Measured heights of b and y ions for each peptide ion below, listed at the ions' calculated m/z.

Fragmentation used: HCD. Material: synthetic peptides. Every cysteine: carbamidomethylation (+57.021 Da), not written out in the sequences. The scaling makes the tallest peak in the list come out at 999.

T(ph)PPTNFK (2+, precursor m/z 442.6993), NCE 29
147.1128|60 y1
294.1812|40 y2
303.6659|40 y5++
352.1923|410 y6++
408.2242|60 y3
509.2718|100 y4
606.3246|999 y5
703.3774|330 y6

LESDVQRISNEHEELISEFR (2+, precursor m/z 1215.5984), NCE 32
175.1190|230 y1
322.1874|410 y2
451.2299|50 y3
538.2620|80 y4
651.3461|70 y5
764.4301|170 y6
769.3657|70 b13++
828.4210|60 b7
833.8870|340 b14++
890.4290|150 b15++
893.4727|170 y7
990.4871|50 b17++
993.5056|999 y16++
1051.0190|80 y17++
1094.5350|480 y18++
1159.5742|250 y9
1271.6227|180 b11
1402.6598|110 y11
1408.6815|70 b12
1489.6918|130 y12
1537.7241|100 b13
1602.7759|100 y13

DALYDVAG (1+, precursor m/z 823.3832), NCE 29
147.0764|20 y2
187.0713|210 b2
246.1448|40 y3
300.1554|999 b3
361.1718|20 y4
463.2187|290 b4
524.2351|60 y5
578.2457|529 b5
637.3192|10 y6
677.3141|330 b6
748.3512|140 b7

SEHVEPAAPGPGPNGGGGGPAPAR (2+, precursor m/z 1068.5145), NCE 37
175.1190|40 y1
343.2088|40 y3
354.1408|999 b3
414.2459|10 y4
453.2092|410 b4
504.2545|20 y12++
511.2987|20 y5
568.3202|30 y6
581.2916|50 y14++
582.2518|370 b5
609.8024|20 y15++
625.3416|30 y7
658.3287|90 y16++
679.3046|20 b6
682.3631|20 y8
693.8473|20 y17++
729.3658|30 y18++
739.3846|30 y9
750.3417|70 b7
796.4060|60 y10
821.3788|70 b8
1007.5017|60 y12
1064.5232|30 y13
1161.5759|110 y14
1218.5974|80 y15
1315.6501|719 y16
1386.6873|120 y17
1457.7244|50 y18
1554.7772|609 y19
1683.8197|120 y20
1782.8882|50 y21